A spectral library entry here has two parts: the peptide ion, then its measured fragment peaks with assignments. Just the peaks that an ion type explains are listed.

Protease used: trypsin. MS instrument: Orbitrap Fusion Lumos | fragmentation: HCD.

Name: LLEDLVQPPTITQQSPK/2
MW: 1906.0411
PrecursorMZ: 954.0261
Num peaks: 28
199.179 59 a2+
213.159 23 internal LV
227.175 64 b2+
243.133 21 internal LE
328.185 26 internal DLV
341.216 20 internal LVQ
358.160 97 internal LED
443.250 29 a4+
453.235 26 b4-H2O+
457.228 37 internal EDLV
459.256 26 y4+
471.244 127 b4+
548.803 30 y10++
556.332 68 a5+
584.328 84 b5+
655.399 26 a6+
683.397 51 b6+
688.359 55 y6+
801.443 22 y7+
811.452 22 b7+
999.543 103 y9+
1078.585 22 y10-H2O+
1079.575 24 y10-NH3+
1096.597 999 y10+
1206.646 74 y11-H2O+
1207.633 161 y11-NH3+
1224.655 99 y11+
1323.720 74 y12+
Estimated probability: 0.99

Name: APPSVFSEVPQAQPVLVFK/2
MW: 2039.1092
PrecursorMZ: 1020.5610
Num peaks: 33
169.096 127 b2+
266.149 92 b3+
282.144 78 internal PPS
294.180 125 y2+
310.212 92 internal PVL
335.171 83 b4-H2O+
353.181 59 b4+
381.212 132 internal PPSV
393.249 96 y3+
424.255 70 a5+
425.214 217 internal PQAQ
434.239 170 b5-H2O+
452.250 145 b5+
506.333 92 y4+
528.281 105 internal PPSVF
599.318 124 b6+
621.335 80 internal PQAQPV
702.454 388 y6+
797.382 56 b8-H2O+
815.395 137 b8+
886.465 59 a9+
896.450 81 b9-H2O+
901.549 60 y8+
914.460 341 b9+
985.041 157 y18++
985.543 227 y18++ M+1
1126.660 999 y10+
1225.728 174 y11+
1338.668 68 b13+
1354.771 67 y12+
1441.803 182 y13+
1588.870 260 y14+
1872.022 201 y17+
Estimated probability: 0.99